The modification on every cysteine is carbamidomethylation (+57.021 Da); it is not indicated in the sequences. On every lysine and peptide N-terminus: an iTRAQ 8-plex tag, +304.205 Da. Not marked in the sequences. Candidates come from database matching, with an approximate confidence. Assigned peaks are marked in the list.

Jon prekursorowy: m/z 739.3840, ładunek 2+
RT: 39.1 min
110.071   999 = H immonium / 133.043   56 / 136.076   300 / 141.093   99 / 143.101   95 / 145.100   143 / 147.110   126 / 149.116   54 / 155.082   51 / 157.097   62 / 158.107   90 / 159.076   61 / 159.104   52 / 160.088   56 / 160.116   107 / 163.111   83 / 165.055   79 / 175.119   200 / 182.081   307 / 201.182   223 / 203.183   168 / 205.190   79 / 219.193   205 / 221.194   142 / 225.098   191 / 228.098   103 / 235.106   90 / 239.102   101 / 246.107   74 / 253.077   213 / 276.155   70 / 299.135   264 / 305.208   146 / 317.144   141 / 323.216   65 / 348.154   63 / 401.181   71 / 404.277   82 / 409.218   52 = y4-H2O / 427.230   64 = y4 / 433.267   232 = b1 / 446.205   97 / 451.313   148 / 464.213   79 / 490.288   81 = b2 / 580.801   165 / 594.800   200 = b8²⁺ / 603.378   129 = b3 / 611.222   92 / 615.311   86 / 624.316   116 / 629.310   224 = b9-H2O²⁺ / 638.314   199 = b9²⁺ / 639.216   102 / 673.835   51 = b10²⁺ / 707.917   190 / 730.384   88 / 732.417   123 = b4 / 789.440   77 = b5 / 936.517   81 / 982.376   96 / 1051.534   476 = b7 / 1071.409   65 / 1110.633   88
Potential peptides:
  QGIEGFDHSAL (0.99)
Formula: C58[13C]7H100N17[15N]O21
Monoisotopic mass: 1476.7516 Da
Precursor mass error: +1.3 ppm
Backbone bonds with an ion: 9 of 10
Protein: Beta-thymosin 3 (C7M84_021315, A0A423U8V3)
Taxon: Penaeus vannamei
Neutral mass: 1476.753 Da
Termini: one end was not made by the enzyme
Residues whose order the peaks leave open: F6-D7

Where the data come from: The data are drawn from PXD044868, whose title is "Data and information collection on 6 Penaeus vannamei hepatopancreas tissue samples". Source organism: Penaeus vannamei. Conditions of this sample: material: hepatopancreas; treatment: white spot syndrome virus infection; time: 12 h post infection. Proteins were subjected to digestion with trypsin. MS instrument: Q Exactive HF.